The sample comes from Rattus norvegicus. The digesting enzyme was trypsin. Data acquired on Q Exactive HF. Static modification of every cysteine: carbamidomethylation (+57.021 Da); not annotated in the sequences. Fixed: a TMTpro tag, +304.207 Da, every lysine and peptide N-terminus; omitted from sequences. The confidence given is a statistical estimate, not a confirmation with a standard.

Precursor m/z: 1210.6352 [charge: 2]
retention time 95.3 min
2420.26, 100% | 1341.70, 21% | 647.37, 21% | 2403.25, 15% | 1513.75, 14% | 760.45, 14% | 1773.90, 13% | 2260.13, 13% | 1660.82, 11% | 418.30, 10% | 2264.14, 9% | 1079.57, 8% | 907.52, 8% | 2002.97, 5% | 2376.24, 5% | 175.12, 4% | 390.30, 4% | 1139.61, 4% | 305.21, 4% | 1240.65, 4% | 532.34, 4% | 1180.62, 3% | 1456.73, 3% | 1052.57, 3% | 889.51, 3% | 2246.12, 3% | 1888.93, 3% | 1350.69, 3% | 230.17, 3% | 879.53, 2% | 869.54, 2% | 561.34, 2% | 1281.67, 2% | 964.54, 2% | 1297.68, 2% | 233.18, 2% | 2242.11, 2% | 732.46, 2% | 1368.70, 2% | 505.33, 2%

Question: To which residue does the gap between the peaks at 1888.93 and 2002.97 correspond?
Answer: It works out to 114.04, which fits asparagine (N) (residue mass 114.04).

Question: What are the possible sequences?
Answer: LNDLFGDTTSYQSLTTLAR
Confidence: 99%
Competing matches: none close

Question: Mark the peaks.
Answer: 175.12 y1; 305.21 tag ion; 390.30 a1; 418.30 b1; 532.34 b2; 561.34 y5; 647.37 b3; 732.46 a4; 760.45 b4; 879.53 a5; 889.51 y8; 907.52 b5; 964.54 b6; 1052.57 y9; 1079.57 b7; 1139.61 y10; 1180.62 b8; 1240.65 y11; 1281.67 b9; 1341.70 y12; 1350.69 b10-H2O; 1368.70 b10; 1456.73 y13; 1513.75 y14; 1660.82 y15; 1773.90 y16; 1888.93 y17; 2002.97 y18; 2420.26 p

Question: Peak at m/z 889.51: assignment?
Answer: m/z 889.51 = y8; the last 8 residues (QSLTTLAR), charge 1+.